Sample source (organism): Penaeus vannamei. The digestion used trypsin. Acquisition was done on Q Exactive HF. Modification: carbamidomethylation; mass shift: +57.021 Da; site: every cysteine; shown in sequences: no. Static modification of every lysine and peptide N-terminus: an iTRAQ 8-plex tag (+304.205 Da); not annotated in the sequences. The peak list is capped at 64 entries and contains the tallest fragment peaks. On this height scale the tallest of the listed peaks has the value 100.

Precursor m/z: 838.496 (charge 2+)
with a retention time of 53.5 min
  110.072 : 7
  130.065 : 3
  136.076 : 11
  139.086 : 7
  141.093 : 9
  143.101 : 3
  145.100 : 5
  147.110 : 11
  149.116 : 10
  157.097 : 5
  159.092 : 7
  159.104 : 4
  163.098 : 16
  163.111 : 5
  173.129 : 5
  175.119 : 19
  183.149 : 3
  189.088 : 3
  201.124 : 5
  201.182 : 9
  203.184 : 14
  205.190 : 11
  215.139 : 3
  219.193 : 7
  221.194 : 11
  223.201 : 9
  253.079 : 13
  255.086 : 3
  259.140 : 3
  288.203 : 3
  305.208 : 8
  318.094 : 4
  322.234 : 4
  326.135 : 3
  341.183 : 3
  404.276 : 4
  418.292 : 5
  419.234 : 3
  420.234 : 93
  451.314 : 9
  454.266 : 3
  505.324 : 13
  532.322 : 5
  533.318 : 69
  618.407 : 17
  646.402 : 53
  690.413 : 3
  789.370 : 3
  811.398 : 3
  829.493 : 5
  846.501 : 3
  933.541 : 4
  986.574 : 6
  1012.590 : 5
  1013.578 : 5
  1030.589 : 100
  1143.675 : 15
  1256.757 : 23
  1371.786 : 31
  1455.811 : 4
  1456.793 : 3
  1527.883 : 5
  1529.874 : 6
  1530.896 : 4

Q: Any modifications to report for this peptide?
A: No, there is none to report.

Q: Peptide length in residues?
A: Residue count: 13.

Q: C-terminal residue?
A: R = arginine.

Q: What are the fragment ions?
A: 175.119: y1 +R, 690.413: y6, 846.501: y8 +GV, 933.541: y9 +S, 1030.589: y10 +P, 1143.675: y11 +I, 1256.757: y12 +L, 420.234: b1 +D, 533.318: b2 +L, 646.402: b3 +I, 986.574: b7, 259.140: y2-NH3, 1012.590: y10-H2O, 1013.578: y10-NH3, 505.324: a2, 618.407: a3, 829.493: parent-H2O 2+, 157.097: GV internal, 173.129: SL-CO internal, 189.088: TS internal, 201.124: SL internal, 215.139: LT internal, 341.183: PSGV internal, 454.266: PSGVL internal

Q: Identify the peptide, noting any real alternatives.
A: DLIPSGVLTSLTR 0.99

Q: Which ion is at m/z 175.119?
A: m/z 175.119 is y1: the last residue (R), charge 1+.

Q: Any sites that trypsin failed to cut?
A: Count: 0.